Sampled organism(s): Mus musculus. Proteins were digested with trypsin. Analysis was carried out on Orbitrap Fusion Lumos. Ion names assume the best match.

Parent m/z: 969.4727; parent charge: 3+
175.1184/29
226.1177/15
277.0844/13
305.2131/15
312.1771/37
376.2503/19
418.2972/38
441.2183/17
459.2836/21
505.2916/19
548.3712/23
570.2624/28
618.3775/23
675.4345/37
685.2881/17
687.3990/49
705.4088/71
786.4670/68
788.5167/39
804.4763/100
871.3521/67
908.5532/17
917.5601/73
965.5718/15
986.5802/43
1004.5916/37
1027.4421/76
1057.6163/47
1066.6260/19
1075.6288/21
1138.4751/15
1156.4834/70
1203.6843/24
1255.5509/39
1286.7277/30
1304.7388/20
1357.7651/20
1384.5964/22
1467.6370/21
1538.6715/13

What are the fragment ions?
175.1184 -> y1 +R | 312.1771 -> y2 +H | 441.2183 -> y3 +E | 570.2624 -> y4 +E | 685.2881 -> y5 +D | 871.3521 -> y7 +GE | 1027.4421 -> y9 +GV | 1156.4834 -> y10 +E | 1255.5509 -> y11 +V | 1384.5964 -> y12 +E | 376.2503 -> b1 +(+304.21)-A | 505.2916 -> b2 +E | 618.3775 -> b3 +L | 705.4088 -> b4 +S | 804.4763 -> b5 +V | 917.5601 -> b6 +L | 1004.5916 -> b7 +S | 1075.6288 -> b8 +A | 1203.6843 -> b9 +Q | 1304.7388 -> b10 +T | 1138.4751 -> y10-H2O | 1467.6370 -> y13-CH4SO | 1538.6715 -> y14-CH4SO | 687.3990 -> b4-H2O | 786.4670 -> b5-H2O | 986.5802 -> b7-H2O | 1057.6163 -> b8-H2O | 1286.7277 -> b10-H2O | 1357.7651 -> b11-H2O | 277.0844 -> int(M(+15.99)E) | 305.2131 -> whole tag

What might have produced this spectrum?
- (+304.21)-AELSVLSAQTAM(+15.99)EVEGVGEDEEHR [0.99]